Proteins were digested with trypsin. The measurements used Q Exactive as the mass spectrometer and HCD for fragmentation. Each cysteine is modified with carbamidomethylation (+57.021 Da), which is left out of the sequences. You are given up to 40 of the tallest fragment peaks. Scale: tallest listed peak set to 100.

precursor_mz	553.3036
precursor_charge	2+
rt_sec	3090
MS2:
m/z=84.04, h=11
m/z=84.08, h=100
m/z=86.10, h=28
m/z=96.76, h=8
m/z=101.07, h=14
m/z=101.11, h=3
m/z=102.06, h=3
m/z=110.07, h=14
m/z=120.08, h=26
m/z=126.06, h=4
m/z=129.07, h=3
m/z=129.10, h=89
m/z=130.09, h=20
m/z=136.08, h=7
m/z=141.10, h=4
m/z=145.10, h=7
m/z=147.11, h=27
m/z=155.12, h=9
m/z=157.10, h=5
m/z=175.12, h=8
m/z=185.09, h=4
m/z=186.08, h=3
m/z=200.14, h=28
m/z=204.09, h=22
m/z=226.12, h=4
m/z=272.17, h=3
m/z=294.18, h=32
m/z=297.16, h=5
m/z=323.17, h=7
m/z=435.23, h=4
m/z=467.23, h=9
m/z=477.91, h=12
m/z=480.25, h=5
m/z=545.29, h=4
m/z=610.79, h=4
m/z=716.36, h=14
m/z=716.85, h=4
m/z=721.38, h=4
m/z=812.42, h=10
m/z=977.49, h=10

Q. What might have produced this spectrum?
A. KGAQLQGEFK
Match confidence: secure
Not ruled out: none

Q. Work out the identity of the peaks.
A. imm. K-NH3 at 84.08, y1-H2O+ at 129.10, y2+ at 294.18, imm. L/I at 86.10, y1+ at 147.11, imm. F at 120.08, y1-NH3+ at 130.09, imm. Q at 101.07, imm. E-H2O at 84.04, y9+ at 977.49, b8+ at 812.42, y4+ at 480.25, y6+ at 721.38, a1+ at 101.11, imm. E at 102.06

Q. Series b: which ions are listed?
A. b8.